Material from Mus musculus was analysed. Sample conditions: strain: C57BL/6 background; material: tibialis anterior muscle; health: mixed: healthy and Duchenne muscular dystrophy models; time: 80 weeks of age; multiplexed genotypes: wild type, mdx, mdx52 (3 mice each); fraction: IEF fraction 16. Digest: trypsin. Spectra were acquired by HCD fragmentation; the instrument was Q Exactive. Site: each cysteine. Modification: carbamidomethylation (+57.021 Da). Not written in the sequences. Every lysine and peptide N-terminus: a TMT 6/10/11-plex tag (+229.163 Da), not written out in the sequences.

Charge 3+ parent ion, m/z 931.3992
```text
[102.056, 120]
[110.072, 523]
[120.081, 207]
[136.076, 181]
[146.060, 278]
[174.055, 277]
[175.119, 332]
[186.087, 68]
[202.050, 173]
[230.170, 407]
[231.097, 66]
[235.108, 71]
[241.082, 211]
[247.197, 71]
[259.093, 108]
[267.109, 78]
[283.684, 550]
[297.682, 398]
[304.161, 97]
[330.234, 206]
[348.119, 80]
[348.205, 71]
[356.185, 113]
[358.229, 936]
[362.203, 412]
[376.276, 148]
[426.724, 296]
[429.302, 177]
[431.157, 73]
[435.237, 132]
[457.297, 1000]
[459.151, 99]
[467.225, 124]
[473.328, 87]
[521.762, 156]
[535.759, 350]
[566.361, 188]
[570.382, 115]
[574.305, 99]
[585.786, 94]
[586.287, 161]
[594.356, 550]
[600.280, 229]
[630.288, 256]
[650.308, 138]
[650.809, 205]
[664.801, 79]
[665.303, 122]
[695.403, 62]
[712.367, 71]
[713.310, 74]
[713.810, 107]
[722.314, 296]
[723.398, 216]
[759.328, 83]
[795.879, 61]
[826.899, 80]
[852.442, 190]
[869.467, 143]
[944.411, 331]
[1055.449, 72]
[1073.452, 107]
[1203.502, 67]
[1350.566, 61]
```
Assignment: QVHEEW(+31.99)EEDFEEGQEYYER
Estimated probability: 90%
Elemental formula: C119[13C]4H167N28[15N]O46
Calculated monoisotopic mass: 2791.1725 Da
Intensity explained: 72%
Bond coverage: 16 of 18
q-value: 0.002
Taxon: Mus musculus
Measured neutral mass: 2791.176 Da
Residues whose order the peaks leave open: F10-E11, G13-Q14
Peak labels:
b2: 457.297
b1: 358.229
b3: 594.356
H immonium: 110.072
b4^2: 362.203
tag ion: 230.170
b3^2: 297.682
b6^2: 535.759
y1: 175.119
y7: 944.411
b9^2: 722.314
b5^2: 426.724
y4: 630.288
b7^2: 600.280
b4: 723.398
internal-EE-H2O: 241.082
F immonium: 120.081
a1: 330.234
b5: 852.442
a3: 566.361
Y immonium: 136.076
a2: 429.302
y3: 467.225
b8^2+i: 665.303
E immonium: 102.056
internal-EE: 259.093
y8: 1073.452
b9-H2O^2+i: 713.810
y2: 304.161
y5: 759.328
internal-EW(+31.99): 348.119
b8^2: 664.801
internal-HE: 267.109
b9-H2O^2: 713.310
y8-H2O: 1055.449
internal-GQ: 186.087
internal-EE-CO: 231.097
a4: 695.403